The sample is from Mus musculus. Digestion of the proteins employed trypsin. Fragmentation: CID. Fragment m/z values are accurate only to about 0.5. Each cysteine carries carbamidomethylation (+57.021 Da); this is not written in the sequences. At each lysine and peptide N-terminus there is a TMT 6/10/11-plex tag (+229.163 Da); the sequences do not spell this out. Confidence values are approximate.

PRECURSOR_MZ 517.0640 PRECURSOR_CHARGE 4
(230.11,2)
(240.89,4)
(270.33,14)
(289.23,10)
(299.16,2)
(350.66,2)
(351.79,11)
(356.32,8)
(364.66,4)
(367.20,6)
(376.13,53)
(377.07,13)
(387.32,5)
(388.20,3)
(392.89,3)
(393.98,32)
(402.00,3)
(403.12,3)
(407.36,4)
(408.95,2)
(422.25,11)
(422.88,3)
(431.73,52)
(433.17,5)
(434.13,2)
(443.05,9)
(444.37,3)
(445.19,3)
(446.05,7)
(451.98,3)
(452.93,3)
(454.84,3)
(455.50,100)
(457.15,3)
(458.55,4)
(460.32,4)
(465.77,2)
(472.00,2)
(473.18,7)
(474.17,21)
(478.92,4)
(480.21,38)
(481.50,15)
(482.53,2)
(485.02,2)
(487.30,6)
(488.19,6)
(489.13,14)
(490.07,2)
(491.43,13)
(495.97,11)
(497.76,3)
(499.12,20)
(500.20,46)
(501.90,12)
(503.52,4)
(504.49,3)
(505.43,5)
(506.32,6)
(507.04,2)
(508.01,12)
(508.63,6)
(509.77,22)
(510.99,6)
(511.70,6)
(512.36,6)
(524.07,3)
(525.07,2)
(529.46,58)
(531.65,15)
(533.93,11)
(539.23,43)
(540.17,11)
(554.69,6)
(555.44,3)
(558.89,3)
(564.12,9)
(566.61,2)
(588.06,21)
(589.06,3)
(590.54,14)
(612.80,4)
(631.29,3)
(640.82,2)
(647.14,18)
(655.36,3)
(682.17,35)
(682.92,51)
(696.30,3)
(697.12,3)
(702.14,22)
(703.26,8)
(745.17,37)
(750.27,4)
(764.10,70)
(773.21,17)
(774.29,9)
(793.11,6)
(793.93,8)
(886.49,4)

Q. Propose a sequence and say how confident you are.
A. HLPPAALHLIAYYK
Assignment confidence: almost certain
Could also be: -

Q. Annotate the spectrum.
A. [(270.33, "y2++"), (289.23, "b3++"), (351.79, "y3++"), (367.20, "b1"), (376.13, "y1"), (377.07, "y1 M+1"), (393.98, "b9+++"), (431.73, "b10+++"), (455.50, "b11+++"), (480.21, "b2"), (500.20, "y6++"), (509.77, "b12+++"), (529.46, "y12+++"), (533.93, "b8++"), (539.23, "y2"), (540.17, "y2 M+1"), (564.12, "b13+++"), (590.54, "b9++"), (647.14, "b10++"), (682.92, "b11++"), (702.14, "y3"), (703.26, "y3 M+1"), (745.17, "b5 or y11++"), (764.10, "b12++"), (773.21, "y4"), (774.29, "y4 M+1"), (886.49, "y5")]

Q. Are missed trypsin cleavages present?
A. No missed sites.